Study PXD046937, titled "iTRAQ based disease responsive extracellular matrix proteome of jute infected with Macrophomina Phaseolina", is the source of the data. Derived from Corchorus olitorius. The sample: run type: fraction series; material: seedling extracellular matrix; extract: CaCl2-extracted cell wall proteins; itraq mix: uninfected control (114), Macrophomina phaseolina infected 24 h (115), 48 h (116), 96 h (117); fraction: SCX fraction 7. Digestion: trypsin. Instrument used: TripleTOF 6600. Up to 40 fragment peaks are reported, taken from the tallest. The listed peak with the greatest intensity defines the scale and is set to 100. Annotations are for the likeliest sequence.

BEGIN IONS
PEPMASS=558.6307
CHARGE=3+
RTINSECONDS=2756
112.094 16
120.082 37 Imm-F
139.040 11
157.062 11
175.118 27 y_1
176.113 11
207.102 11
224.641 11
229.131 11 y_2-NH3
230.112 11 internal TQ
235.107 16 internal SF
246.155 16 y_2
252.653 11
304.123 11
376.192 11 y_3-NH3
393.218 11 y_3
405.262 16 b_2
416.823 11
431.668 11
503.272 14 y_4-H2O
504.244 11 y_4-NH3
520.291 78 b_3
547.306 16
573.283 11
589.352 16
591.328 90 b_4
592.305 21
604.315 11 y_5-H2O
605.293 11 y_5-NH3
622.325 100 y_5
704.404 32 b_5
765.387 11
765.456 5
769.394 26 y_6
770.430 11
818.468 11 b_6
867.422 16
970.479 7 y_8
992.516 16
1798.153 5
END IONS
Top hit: [iTRAQ4plex]-FLDALNSFTQFAR
Match probability: 0.99
PTMs: an iTRAQ 4-plex tag on the N-terminus
Chemical formula: C75[13C]3H116N19[15N]O21
Monoisotopic mass: 1672.8695 Da
Precursor error: +0.5 ppm
Backbone bonds with an ion: 10 of 12
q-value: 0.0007
Protein: chitinase (COLO4_05347, A0A1R3KR48)
Protein positions: 101-113
Neutral mass: 1672.870 Da
Order not fixed by the main ion series: F1-L2, T9-Q10